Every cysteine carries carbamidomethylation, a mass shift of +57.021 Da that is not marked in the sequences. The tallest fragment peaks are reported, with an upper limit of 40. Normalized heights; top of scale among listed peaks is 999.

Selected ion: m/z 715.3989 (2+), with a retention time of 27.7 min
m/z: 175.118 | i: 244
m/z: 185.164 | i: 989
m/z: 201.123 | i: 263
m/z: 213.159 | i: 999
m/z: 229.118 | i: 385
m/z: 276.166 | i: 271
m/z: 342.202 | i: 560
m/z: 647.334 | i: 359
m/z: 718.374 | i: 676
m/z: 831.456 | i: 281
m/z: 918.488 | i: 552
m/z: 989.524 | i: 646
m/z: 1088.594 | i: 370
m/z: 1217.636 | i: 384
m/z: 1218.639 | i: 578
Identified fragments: y1 175.118; a2 185.164; SI internal 201.123; b2 213.159; VE internal 229.118; y2 276.166; b3 342.202; y5 647.334; y6 718.374; y7 831.456; y8 918.488; y9 989.524; y10 1088.594; y11 1217.636
Peptide candidates:
* LVEVASIAELETR 99%
Modified residues: none
Molecular formula: C62H108N16O22
Monoisotopic mass: 1428.7824 Da
Intensity explained: 92%
Bonds covered: 9 of 12
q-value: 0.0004
Neutral mass: 1428.783 Da
Residues whose order the peaks leave open: L1-V2, E9-E11

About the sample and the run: The sample: material: biological traces on historical clothing; extract: SDS-PAGE single band, trypsin digest. Protease used: trypsin. Source instrument: Orbitrap Astral.